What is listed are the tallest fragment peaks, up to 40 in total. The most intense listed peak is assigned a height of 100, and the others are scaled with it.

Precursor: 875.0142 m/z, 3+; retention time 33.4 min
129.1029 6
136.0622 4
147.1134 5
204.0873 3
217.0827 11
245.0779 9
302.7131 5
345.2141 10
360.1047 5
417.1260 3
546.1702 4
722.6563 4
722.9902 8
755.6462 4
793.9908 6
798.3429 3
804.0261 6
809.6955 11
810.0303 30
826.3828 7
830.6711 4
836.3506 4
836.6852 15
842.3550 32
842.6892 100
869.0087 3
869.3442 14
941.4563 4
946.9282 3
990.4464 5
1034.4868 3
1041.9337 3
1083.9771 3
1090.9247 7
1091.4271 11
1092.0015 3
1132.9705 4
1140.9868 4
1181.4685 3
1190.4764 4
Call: DEDGESGGQRS[Phospho]EAEEGEVRT[Phospho]PTK (confidence 75%); alternatively DEDGES[Phospho]GGQRSEAEEGEVRT[Phospho]PTK (confidence 10%)
The peaks do not settle the modification site.
Neutral mass: 2622.021 Da
Marked peaks, taking the likeliest candidate: 147.11 (y1+); 345.21 (y3+); 245.08 (b2+); 360.10 (b3+); 417.13 (b4+); 546.17 (b5+); 129.10 (y1-H2O+); 946.93 (y17-H3PO4++); 990.45 (y18-H3PO4++); 1140.99 (y21-H3PO4++); 1181.47 (y21-NH3++); 1090.92 (b20-H3PO4++); 217.08 (a2+); 842.36 (p-H3PO4+++); 869.01 (p-H2O+++); 869.34 (p-NH3+++); 1091.43 (b20-H3PO4++ 13C)

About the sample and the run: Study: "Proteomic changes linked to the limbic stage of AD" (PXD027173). Sample species: Homo sapiens. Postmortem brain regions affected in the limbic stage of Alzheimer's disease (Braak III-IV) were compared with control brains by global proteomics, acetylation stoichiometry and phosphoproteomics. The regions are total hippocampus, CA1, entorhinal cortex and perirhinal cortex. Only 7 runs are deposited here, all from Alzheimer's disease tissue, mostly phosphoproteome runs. Experimental condition: material: brain tissue, perirhinal cortex; clinical group: Alzheimer's disease (Braak stage III-IV); extract: Fe(III)-IMAC phosphopeptide enrichment. The proteins were cleaved with trypsin. Run on Q Exactive HF, fragmented with HCD.